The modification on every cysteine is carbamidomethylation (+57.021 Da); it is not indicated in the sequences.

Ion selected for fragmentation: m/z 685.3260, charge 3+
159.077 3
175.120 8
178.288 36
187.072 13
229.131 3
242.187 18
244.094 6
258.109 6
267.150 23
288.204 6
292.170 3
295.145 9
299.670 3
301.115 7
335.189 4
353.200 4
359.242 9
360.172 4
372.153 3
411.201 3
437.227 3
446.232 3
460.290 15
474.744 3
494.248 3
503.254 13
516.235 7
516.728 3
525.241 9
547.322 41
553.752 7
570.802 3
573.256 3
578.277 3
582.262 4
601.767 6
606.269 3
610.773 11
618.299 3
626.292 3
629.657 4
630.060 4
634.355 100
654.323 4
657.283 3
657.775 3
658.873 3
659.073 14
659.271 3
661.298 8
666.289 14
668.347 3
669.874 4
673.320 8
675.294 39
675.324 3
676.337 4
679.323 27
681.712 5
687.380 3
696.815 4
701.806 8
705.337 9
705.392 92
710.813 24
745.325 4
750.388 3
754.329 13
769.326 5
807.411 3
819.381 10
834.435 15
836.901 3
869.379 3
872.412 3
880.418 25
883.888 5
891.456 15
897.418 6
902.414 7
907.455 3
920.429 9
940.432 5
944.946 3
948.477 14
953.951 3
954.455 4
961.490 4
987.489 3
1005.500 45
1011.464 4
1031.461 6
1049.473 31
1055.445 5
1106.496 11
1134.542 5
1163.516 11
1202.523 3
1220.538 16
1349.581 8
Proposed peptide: FFSSHVNTEGGGEASSTAIR - 0.99
PTMs: none | Monoisotopic mass: 2052.9501 Da | Share of listed intensity explained: 81% | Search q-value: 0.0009 | Organism: Escherichia coli | Neutral mass: 2052.956 Da | Order taken from the database: S4-H5
Fragment assignments: 175.120 y1, 288.204 y2, 359.242 y3, 460.290 y4, 547.322 y5, 634.355 y6, 705.392 y7, 353.200 y7^2+, 834.435 y8, 891.456 y9, 446.232 y9^2+, 948.477 y10, 474.744 y10^2+, 1005.500 y11, 503.254 y11^2+, 1134.542 y12, 618.299 y13^2+, 675.324 y14^2+, 836.901 y17^2+, 880.418 y18^2+, 953.951 y19^2+, 295.145 b2, 606.269 b5, 705.337 b6, 819.381 b7, 920.429 b8, 1049.473 b9, 525.241 b9^2+, 1106.496 b10, 553.752 b10^2+, 1163.516 b11, 582.262 b11^2+, 1220.538 b12, 610.773 b12^2+, 1349.581 b13, 675.294 b13^2+, 710.813 b14^2+, 754.329 b15^2+, 883.888 b18^2+, 940.432 b19^2+, 687.380 y7-18, 437.227 y9-18^2+, 987.489 y11-18, 494.248 y11-18^2+, 944.946 y19-18^2+, 902.414 b8-18, 1031.461 b9-18, 516.235 b9-18^2+, 516.728 b9-17^2+, 573.256 b11-18^2+, 1202.523 b12-18, 601.767 b12-18^2+, 666.289 b13-18^2+, 701.806 b14-18^2+, 745.325 b15-18^2+, 267.150 a2, 578.277 a5, 679.323 precursor-18^3+, 159.077 internal AS, 187.072 internal EG, 244.094 internal EGG, 258.109 internal GEA, 301.115 internal EGGG, 411.201 internal SSHV, 954.455 y19^2+ M+1

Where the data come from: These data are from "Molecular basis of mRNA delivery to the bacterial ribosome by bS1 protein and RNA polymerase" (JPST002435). Derived from Escherichia coli. Recorded for this sample: fraction: peptide SEC fraction 10. Peptides were generated by digestion with trypsin. Acquired on Orbitrap Fusion Lumos with HCD.